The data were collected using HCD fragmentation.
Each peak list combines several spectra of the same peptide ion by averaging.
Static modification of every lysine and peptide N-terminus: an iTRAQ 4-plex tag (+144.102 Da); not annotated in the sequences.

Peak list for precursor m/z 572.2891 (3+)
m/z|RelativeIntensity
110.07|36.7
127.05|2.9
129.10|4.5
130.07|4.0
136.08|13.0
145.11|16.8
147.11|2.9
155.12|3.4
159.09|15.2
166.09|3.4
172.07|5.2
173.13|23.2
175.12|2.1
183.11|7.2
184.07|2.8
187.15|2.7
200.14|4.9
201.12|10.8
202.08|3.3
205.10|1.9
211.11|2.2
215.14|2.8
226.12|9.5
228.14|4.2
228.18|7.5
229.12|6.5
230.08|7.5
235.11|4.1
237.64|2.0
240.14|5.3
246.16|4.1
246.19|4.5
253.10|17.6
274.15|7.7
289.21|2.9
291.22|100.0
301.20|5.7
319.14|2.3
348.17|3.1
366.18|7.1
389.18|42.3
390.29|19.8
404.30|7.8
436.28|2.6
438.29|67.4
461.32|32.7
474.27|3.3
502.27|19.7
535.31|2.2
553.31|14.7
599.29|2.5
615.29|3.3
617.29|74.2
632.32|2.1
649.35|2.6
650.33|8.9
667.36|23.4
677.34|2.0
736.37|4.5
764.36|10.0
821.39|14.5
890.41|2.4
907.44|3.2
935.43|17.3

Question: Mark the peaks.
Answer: y1+ at 291.22, y2+ at 438.29, y3+ at 553.31, y4+ at 667.36, b1+ at 274.15, b2+ at 389.18, b3+ at 502.27, b4+ at 617.29, b5+ at 764.36, b6+ at 821.39, b7+ at 935.43, y3-H2O+ at 535.31, y4-H2O+ at 649.35, y4-NH3+ at 650.33, b4-H2O+ at 599.29, a1+ at 246.16, a3+ at 474.27, a5+ at 736.37, a7+ at 907.44, internal GN at 172.07, internal NI-CO at 200.14, internal DI-CO at 201.12, internal ND-CO at 202.08, internal FG at 205.10, internal NI at 228.14, internal DI at 229.12, internal ND at 230.08, internal FGN at 319.14, whole tag at 145.11

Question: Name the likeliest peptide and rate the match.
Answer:
#1 EDIDFGNINDFK	very strong

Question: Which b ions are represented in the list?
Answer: b1, b2, b3, b4, b5, b6 and b7.

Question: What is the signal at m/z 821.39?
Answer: m/z 821.39 = b6+; the first 6 residues (EDIDFG), charge 1+.

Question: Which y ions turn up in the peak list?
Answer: y1, y2, y3 and y4.